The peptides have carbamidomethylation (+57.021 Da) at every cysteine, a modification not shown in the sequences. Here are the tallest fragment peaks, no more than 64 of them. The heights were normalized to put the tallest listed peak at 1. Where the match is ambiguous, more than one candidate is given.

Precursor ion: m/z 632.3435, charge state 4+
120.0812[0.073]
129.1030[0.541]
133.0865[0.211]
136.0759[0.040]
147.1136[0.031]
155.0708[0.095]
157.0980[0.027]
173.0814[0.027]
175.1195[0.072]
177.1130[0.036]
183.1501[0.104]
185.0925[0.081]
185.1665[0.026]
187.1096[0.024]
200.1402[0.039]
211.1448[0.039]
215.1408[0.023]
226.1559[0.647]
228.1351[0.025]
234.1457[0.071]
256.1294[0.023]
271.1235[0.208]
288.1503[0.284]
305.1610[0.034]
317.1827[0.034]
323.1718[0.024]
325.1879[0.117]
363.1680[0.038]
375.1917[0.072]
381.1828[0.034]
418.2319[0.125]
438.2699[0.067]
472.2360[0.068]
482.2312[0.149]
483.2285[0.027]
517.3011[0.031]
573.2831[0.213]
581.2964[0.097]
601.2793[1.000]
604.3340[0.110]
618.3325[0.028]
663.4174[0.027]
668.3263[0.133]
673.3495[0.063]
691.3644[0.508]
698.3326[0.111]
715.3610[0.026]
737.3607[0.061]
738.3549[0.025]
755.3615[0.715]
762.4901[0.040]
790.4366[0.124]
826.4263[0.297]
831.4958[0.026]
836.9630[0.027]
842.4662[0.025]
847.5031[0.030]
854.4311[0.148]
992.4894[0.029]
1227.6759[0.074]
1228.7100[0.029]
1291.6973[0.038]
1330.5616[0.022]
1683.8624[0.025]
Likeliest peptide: MRPSEPKPSPKPLNLVSSVTM(ox)SK
Estimated probability: 0.99
Elemental formula: C109H188N30O34S2
Species: Homo sapiens
Precursor neutral mass: 2525.345 Da
Peak assignments:
mz,ion
129.1030,y1-H2O
147.1136,y1
157.0980,int(PS-CO)
183.1501,int(PL-CO)
185.0925,int(PS)
187.1096,int(VS)
200.1402,int(LN-CO)
211.1448,int(PL)
226.1559,int(PK)
228.1351,int(LN)
234.1457,y2
271.1235,b2-NH3
288.1503,b2
317.1827,y3-CH4SO
325.1879,int(PLN)
363.1680,y3-H2O
375.1917,int(SSVT)
381.1828,y3
418.2319,y4-CH4SO
438.2699,int(PLNL)
472.2360,b4
482.2312,y4
517.3011,y5-CH4SO
573.2831,a5
581.2964,y5
601.2793,b5
604.3340,y6-CH4SO
618.3325,b11^2+
663.4174,int(PKPLNL)
668.3263,y6
691.3644,y7-CH4SO
698.3326,b6
737.3607,y7-H2O
755.3615,y7
790.4366,y8-CH4SO
826.4263,b7
836.9630,b15^2+
854.4311,y8
1291.6973,y12

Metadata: This one is from Homo sapiens. Tandem mass spectra were obtained by HCD.